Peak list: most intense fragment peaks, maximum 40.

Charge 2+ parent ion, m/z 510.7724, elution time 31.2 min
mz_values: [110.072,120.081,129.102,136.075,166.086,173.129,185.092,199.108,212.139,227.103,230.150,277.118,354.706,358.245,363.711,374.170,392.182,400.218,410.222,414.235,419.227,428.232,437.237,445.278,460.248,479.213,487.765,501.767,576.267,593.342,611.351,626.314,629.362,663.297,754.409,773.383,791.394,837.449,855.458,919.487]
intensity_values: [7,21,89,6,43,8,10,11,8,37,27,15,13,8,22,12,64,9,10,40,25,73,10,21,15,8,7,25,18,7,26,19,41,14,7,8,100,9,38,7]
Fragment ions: imm(F) at 120.081 | y1 at 166.086 | internal SP at 185.092 | internal PE-CO at 199.108 | b2-H2O at 212.139 | internal PE at 227.103 | b2 at 230.150 | y2-H2O at 277.118 | b7-H2O++ at 354.706 | b3 at 358.245 | b7++ at 363.711 | y3-H2O at 374.170 | y3 at 392.182 | internal KSPS at 400.218 | b8-H2O++ at 419.227 | b8++ at 428.232 | b4 at 445.278 | y8++ at 460.248 | y4 at 479.213 | precursor-H2O++ at 501.767 | y5 at 576.267 | b6-H2O at 611.351 | b6 at 629.362 | y6 at 663.297 | y7-H2O at 773.383 | y7 at 791.394 | b8-H2O at 837.449 | b8 at 855.458 | y8 at 919.487
Call: TKKSPSPEF [0.99]
Modified residues: none; Monoisotopic mass: 1019.5288 Da; Precursor error: +1.5 ppm; Cleavages seen: 8 of 8; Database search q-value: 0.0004; Measured neutral mass: 1019.530 Da; Order not shown by the fragments: none

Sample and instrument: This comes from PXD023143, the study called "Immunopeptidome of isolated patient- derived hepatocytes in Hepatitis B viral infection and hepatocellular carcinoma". This one is from Homo sapiens. Experimental condition: extract: HLA-I bound peptides (immunoprecipitation). Digestion: none; peptides measured without protease treatment. MS instrument: Orbitrap Fusion Lumos | fragmentation: HCD.